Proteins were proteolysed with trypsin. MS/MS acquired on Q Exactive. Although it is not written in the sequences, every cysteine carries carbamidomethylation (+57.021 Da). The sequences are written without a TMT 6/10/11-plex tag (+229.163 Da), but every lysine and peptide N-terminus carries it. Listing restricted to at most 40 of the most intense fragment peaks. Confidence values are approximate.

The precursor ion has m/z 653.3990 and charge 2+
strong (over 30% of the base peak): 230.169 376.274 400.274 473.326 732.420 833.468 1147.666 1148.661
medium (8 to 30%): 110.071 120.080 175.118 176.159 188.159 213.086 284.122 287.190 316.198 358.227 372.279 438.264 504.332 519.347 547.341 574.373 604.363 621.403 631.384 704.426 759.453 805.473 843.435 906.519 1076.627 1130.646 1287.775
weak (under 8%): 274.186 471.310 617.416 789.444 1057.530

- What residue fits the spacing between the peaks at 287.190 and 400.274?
  It works out to 113.084, which fits leucine or isoleucine (L/I) (residue mass 113.084).

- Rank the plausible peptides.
  GLFGQTPK - very high, 99%

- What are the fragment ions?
  imm(F) at 120.080 | intact tag at 230.169 | b1 at 287.190 | a2 at 372.279 | y1 at 376.274 | b2 at 400.274 | y2 at 473.326 | a3 at 519.347 | b3 at 547.341 | y3 at 574.373 | b4 at 604.363 | a5 at 704.426 | b5 at 732.420 | y5 at 759.453 | a6 at 805.473 | b6 at 833.468 | y6 at 906.519

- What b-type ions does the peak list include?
  b1, b2, b3, b4, b5 and b6.

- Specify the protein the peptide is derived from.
  Charged multivesicular body protein 3 (NEMVEDRAFT_v1g53582, A7SPW3), residues 2 to 9.

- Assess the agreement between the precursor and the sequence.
  Using the theoretical m/z of 653.4002, one obtains an error of -1.8 ppm.

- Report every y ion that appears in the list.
  y1, y2, y3, y5 and y6.